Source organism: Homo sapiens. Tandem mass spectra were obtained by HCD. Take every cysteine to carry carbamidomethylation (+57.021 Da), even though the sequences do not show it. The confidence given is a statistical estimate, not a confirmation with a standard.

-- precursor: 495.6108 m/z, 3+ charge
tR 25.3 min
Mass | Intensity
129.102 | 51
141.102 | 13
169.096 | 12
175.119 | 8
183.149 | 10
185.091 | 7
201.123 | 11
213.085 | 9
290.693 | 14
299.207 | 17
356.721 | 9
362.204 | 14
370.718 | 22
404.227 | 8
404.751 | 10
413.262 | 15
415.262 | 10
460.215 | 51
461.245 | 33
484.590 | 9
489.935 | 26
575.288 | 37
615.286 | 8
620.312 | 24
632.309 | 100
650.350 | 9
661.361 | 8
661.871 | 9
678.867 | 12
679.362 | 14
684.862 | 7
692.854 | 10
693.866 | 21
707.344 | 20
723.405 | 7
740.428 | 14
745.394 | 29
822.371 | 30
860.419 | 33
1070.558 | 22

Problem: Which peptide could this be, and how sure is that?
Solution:
- KGTKPIDLGNGQTR (99%)

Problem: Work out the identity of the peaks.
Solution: b2-NH3 at 169.096 | y1 at 175.119 | b7-NH3(2+) at 362.204 | b7(2+) at 370.718 | y3 at 404.227 | b4 at 415.262 | y4 at 461.245 | parent-NH3(3+) at 489.935 | y5 at 575.288 | y6-NH3 at 615.286 | y6 at 632.309 | y12(2+) at 650.350 | y13(2+) at 678.867 | b7-NH3 at 723.405 | b7 at 740.428 | y7 at 745.394 | y8 at 860.419 | y10 at 1070.558

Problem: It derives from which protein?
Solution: Fumarylacetoacetase (FAH, P16930), residues 368 to 381.

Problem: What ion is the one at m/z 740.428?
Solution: The peak at m/z 740.428 comes from b7, that is, the first 7 residues (KGTKPID), charge 1+.

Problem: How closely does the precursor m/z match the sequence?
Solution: Calculation gives m/z 495.6108, hence an error of -0.1 ppm.

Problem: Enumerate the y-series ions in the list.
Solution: y1, y3, y4, y5, y6, y7, y8, y10, y12 and y13.